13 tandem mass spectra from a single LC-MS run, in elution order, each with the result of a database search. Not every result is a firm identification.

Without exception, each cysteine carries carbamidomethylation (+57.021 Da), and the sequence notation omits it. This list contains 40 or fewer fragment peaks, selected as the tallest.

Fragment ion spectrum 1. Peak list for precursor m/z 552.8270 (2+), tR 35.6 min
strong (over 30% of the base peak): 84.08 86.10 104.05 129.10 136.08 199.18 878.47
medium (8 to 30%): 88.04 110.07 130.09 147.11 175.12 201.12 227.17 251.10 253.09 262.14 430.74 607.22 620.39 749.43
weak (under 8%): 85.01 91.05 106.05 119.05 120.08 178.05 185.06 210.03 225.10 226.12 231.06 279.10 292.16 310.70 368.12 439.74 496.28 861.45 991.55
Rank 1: LIEEGFKIR - 90%
Marked peaks:
175.12 y1 +R
620.39 y5
310.70 y5++
749.43 y6 +E
878.47 y7 +E
439.74 y7++
991.55 y8 +I
496.28 y8++
227.17 b2 +LI
861.45 y7-NH3
430.74 y7-H2O++
199.18 a2
84.08 imm(K-NH3)
86.10 imm(L/I)
120.08 imm(F)

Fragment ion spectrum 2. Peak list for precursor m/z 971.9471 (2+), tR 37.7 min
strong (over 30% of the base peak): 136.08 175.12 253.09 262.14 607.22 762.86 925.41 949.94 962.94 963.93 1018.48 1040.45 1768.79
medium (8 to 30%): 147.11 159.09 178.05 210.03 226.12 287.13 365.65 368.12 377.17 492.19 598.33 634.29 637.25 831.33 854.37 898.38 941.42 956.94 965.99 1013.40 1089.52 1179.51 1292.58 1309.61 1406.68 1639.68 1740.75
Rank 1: TSTETNLRDAGYSGWER - 90%
Marked peaks:
175.12 y1 +R
634.29 y5
854.37 y7 +GY
925.41 y8 +A
1040.45 y9 +D
762.86 y13++
1018.48 b9
1089.52 b10 +A
1309.61 b12 +GY
1768.79 b16
287.13 y2-NH3
1179.51 y10-NH3
1292.58 b12-NH3
262.14 a3
962.94 precursor-H2O++
136.08 imm(Y)
159.09 imm(W)

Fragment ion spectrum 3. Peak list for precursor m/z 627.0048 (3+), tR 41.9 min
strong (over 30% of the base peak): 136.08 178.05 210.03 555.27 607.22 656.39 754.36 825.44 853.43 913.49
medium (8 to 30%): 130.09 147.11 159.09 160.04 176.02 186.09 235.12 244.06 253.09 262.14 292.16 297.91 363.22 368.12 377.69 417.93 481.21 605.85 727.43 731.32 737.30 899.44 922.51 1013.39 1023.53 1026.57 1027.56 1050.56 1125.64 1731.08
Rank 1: NNPGFIVRKVYDTVEK - 60%; anything else - 40%
Marked peaks:
147.11 y1 +K
754.36 y6
377.69 y6++
853.43 y7 +V
130.09 y1-NH3
136.08 imm(Y)

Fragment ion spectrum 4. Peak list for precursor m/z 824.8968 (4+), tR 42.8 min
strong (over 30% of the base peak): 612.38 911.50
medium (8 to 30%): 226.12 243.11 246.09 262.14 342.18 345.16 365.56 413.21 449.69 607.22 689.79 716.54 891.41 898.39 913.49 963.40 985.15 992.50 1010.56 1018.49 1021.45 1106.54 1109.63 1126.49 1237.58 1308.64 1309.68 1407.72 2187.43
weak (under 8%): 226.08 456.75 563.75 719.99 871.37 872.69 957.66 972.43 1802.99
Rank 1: NMVSNGEVMHAGATDGSSKNAEVVPSDPQVIR - 60%; anything else - 40%
Marked peaks:
612.38 y5
911.50 y8 +PSD
1010.56 y9 +V
1109.63 y10 +V
246.09 b2 +NM
345.16 b3 +V
1021.45 b21-NH3++
226.12 internal-PQ

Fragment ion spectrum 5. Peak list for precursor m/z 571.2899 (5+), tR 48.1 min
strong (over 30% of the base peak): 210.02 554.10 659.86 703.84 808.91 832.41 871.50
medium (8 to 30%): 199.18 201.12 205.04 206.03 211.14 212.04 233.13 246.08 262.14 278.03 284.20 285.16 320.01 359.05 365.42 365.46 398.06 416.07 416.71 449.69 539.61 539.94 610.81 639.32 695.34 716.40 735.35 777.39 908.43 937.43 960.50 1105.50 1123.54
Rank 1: LSKDQSDYVSIPIEGPYKPPHYRY - 90%
Marked peaks:
735.35 y5
832.41 y6 +P
416.71 y6++
960.50 y7 +K
610.81 y9++ +PY
639.32 y10++ +G
703.84 y11++ +E
808.91 y13++ +PI
539.61 y13+++
201.12 b2 +LS
937.43 b8
1123.54 b10 +VS
695.34 y11-NH3++
1105.50 b10-H2O
539.94 y13+++ iso1

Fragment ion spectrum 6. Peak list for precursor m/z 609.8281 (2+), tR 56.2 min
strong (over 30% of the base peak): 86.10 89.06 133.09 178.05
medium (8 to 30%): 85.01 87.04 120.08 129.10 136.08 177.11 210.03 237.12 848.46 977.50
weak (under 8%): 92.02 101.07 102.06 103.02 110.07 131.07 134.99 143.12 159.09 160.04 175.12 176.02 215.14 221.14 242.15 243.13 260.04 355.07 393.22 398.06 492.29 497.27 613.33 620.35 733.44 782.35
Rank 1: QLEDLKMVDK - 90%
Marked peaks:
620.35 y5
733.44 y6 +L
848.46 y7 +D
977.50 y8 +E
242.15 b2 +QL
129.10 y1-H2O
101.07 a1
86.10 imm(L/I)
102.06 imm(E)

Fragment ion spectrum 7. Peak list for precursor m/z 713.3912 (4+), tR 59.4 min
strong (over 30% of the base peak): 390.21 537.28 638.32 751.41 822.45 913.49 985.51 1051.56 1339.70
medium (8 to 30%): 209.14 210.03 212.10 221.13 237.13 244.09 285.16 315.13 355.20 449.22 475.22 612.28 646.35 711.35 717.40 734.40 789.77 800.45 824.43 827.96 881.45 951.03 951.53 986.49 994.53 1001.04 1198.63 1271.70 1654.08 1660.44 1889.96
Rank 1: LGNEATISQKLEVKPGSLYALTFGASR - 90%
Marked peaks:
390.21 y4
537.28 y5 +F
638.32 y6 +T
751.41 y7 +L
822.45 y8 +A
985.51 y9 +Y
1339.70 y13
734.40 y14++ +K
285.16 b3 +LGN
244.09 internal-NE
315.13 internal-NEA
355.20 internal-PGSL

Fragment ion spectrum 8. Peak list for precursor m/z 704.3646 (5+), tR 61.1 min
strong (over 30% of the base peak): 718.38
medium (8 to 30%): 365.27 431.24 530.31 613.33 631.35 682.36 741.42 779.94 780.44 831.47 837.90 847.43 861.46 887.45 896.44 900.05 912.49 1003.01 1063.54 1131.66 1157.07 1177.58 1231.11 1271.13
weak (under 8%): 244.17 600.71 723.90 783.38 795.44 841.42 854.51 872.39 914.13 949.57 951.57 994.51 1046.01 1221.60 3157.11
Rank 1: VQTSSGEKPVRELVKDDAWLDGEFISTVQQR - 90%
Marked peaks:
431.24 y3 +QQR
530.31 y4 +V
631.35 y5 +T
718.38 y6 +S
831.47 y7 +I
1063.54 b19++
1177.58 b21++ +LD
847.43 b23+++ +GE
896.44 b24+++ +F

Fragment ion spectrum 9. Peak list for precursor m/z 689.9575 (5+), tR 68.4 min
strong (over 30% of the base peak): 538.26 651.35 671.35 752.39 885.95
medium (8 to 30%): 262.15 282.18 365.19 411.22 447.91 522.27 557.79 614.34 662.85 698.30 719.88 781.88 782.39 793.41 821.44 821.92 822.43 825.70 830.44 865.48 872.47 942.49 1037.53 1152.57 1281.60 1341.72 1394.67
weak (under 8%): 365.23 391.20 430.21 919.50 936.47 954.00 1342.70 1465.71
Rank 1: AGAHKQEAHLALNPFGQIPALEDGDLTLFESR - 99%
Marked peaks:
262.15 y2 +SR
391.20 y3 +E
538.26 y4 +F
651.35 y5 +L
752.39 y6 +T
865.48 y7 +L
1037.53 y9 +GD
1152.57 y10 +D
1281.60 y11 +E
1394.67 y12 +L
1465.71 y13 +A
781.88 y14++ +P
522.27 b10++
557.79 b11++ +A
614.34 b12++ +L
1341.72 b13 +N
671.35 b13++
447.91 b13+++
719.88 b14++ +P
793.41 b15++ +F
821.92 b16++ +G
885.95 b17++ +Q
942.49 b18++ +I
662.85 b13-NH3++
282.18 internal-IPA
411.22 internal-PALE
430.21 internal-PFGQ
782.39 y14++ iso1

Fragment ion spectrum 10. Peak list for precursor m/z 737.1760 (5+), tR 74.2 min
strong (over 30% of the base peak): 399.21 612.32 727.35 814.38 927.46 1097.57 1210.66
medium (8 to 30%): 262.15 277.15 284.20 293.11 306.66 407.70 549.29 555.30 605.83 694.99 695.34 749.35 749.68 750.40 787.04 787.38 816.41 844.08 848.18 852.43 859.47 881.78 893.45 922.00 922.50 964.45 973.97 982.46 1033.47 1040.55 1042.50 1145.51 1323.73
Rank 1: IYEDEGFKYISQSFEKGTVHLIGLLSDGGVHSR - 90%
Marked peaks:
262.15 y2 +SR
399.21 y3 +H
555.30 y5 +GV
612.32 y6 +G
306.66 y6++
727.35 y7 +D
814.38 y8 +S
407.70 y8++
927.46 y9 +L
1040.55 y10 +L
1097.57 y11 +G
549.29 y11++
1210.66 y12 +I
605.83 y12++
1323.73 y13 +L
859.47 y17++
277.15 b2 +IY
982.46 b8
1145.51 b9 +Y
787.04 b20+++
964.45 b8-H2O
973.97 b16-H2O++
284.20 internal-LIG
293.11 internal-YE

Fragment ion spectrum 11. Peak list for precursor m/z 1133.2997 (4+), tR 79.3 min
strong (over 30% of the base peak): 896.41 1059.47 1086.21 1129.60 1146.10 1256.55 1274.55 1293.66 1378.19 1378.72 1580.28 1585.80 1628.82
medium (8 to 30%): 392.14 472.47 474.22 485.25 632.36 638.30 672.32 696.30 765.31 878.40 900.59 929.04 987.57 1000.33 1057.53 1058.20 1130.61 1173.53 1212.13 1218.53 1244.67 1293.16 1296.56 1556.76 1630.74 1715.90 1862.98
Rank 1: IHDENSSLYNTPPCFGIYMCGLVFEDLLEQGGLKEVEKK - 90%
Marked peaks:
632.36 y5
987.57 y9
1244.67 y11 +EQ
1146.10 y20++
1293.16 y22++ +YM
1378.19 y24++ +GI
1580.28 y27++ +PCF
1628.82 y28++ +P
1086.21 y28+++
696.30 b6
896.41 b8 +SL
1059.47 b9 +Y
1173.53 b10 +N
1274.55 b11 +T
765.31 b7-H2O
878.40 b8-H2O
1256.55 b11-H2O
392.14 internal-FED
672.32 internal-PPCFGI
1293.66 y22++ iso1

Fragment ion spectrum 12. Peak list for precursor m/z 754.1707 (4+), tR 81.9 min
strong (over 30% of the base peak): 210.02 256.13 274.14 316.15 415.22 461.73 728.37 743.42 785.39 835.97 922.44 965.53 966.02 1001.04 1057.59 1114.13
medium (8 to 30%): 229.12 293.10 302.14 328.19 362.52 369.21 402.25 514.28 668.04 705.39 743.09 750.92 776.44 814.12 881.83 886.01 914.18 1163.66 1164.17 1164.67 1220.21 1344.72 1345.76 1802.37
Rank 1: SSVVSDLVLLACVGLRPILVHGGGPDINR - 99%
Marked peaks:
402.25 y3 +INR
728.37 y7
785.39 y8 +G
922.44 y9 +H
461.73 y9++
1344.72 y13
750.92 y14++ +R
835.97 y16++ +GL
965.53 y18++ +CV
1001.04 y19++ +A
1057.59 y20++ +L
705.39 y20+++
1114.13 y21++ +L
743.09 y21+++
1163.66 y22++ +V
1220.21 y23++ +L
914.18 y26+++ +VSD
274.14 b3 +SSV
256.13 b3-H2O
229.12 internal-DL
302.14 internal-VSD
316.15 internal-SDL
328.19 internal-DLV
415.22 internal-VSDL
743.42 y21+++ iso1

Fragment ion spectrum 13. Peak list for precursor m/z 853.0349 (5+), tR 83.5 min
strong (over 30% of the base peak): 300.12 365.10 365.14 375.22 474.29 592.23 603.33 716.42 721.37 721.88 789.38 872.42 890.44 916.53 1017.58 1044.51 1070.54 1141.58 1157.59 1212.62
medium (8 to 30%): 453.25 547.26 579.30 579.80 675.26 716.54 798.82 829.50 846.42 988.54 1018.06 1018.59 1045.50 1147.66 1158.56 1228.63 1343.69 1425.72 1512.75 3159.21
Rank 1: FRQDIETPGLANVAATVMNLHGFVAPSDYETSLIEVVEK - 90%
Marked peaks:
375.22 y3 +VEK
474.29 y4 +V
603.33 y5 +E
716.42 y6 +I
829.50 y7 +L
916.53 y8 +S
1017.58 y9 +T
547.26 b4
789.38 b6 +IE
890.44 b7 +T
1044.51 b9 +PG
1157.59 b10 +L
579.30 b10++
1228.63 b11 +A
721.37 b13++ +NV
1512.75 b14 +A
872.42 b7-H2O
300.12 internal-PSD
453.25 internal-PGLAN
592.23 internal-PSDYE
579.80 b10++ iso1
721.88 b13++ iso1

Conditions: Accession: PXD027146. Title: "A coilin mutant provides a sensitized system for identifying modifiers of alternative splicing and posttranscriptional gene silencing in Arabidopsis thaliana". Organism(s): Arabidopsis thaliana. Recorded for this sample: strain: Col-0; material: seedlings; time: 2 weeks old. Proteins were digested with trypsin. Acquisition: HCD on Q Exactive.